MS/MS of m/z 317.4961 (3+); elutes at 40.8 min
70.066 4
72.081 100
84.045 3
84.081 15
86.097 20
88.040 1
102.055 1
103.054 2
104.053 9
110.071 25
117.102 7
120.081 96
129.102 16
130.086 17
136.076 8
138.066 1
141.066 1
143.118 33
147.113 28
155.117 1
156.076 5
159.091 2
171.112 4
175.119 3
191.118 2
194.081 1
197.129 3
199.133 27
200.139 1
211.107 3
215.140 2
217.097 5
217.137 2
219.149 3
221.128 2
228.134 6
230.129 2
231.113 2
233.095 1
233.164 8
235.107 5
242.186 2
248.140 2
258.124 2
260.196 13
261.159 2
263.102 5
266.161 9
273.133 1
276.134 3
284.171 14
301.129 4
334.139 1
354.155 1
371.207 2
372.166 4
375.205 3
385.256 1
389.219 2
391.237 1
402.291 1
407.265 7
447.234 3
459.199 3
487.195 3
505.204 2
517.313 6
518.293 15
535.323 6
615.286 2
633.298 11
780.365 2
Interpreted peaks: 72.08 is immonium V | 120.08 is immonium F | 143.12 is a2 | 147.11 is y1 | 110.07 is immonium H | 130.09 is y1-NH3 | 129.10 is y1-H2O | 84.08 is immonium K-NH3 | 284.17 is y2 | 633.30 is y5 | 266.16 is y2-H2O | 136.08 is immonium Y | 235.11 is AY internal | 263.10 is FD internal | 301.13 is YH internal | 171.11 is b2 | 372.17 is AYH internal | 447.23 is y3 | 487.20 is DAYH internal | 780.37 is y6 | 615.29 is y5-H2O | 273.13 is YH-CO internal | 334.14 is FDA internal | 88.04 is immonium D
Leading candidate: AVFDAYHK 0.99
Modified residues: none; Molecular formula: C45H63N11O12; Precursor mass error: +0.7 ppm; Bonds covered: 5 of 7; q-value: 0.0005; From protein: Annexin (MEDL_5833, A0A8S3Q2H6); Location: 206-213; Species: Mytilus edulis; Measured neutral mass: 949.466 Da; Residues whose order the peaks leave open: A1-V2, D4-A5

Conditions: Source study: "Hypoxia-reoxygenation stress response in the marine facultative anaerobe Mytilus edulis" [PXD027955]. Derived from Mytilus edulis. Sample details: material: digestive gland mitochondria; extract: phosphoprotein enrichment; treatment: normoxic control. For digestion, trypsin was used. What were the spectra measured on? Q Exactive.